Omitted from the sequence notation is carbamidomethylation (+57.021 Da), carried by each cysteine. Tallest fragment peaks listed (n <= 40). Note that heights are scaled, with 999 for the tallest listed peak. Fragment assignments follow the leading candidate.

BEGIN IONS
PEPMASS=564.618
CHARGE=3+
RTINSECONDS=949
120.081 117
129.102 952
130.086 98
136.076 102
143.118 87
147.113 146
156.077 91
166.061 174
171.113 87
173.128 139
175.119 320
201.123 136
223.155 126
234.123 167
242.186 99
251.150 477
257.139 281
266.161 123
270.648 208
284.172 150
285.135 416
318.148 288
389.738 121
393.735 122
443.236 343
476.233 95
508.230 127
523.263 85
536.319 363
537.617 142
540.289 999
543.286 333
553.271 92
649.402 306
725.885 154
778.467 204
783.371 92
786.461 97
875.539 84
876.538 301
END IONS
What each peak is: imm(F) at 120.08 | imm(Y) at 136.08 | y1 at 175.12 | y6^2 at 393.74 | y4 at 536.32 | precursor-64^3 at 543.29 | y5 at 649.40 | y6 at 786.46
Interpretation: RYGM[+15.9949]HGTSHLFITR, probability 0.90
Elemental formula: C74H114N24O20S
Matched intensity: 20%
Backbone bonds with an ion: 4 of 13
Protein match: Acetate kinase (ackA, B6EI59)
Taxon: Aliivibrio salmonicida
Observed mass: 1690.832 Da
Stretches of unproven order: R1-S8, F11-T13
Probably mixed in: VAM[+15.9949]VYGQM[+15.9949]NEPPGNR [z=3] - b2 at 171.11 | b3 at 318.15 | y4 at 443.24 | y5 at 540.29 | y7 at 783.37

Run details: Material from Aliivibrio salmonicida LFI1238 was analysed. The sample: strain: LFI1238; medium: minimal medium with 1% beta-chitin as sole carbon source; time: mid-exponential phase. Enzyme: trypsin. Acquisition: HCD on Q Exactive.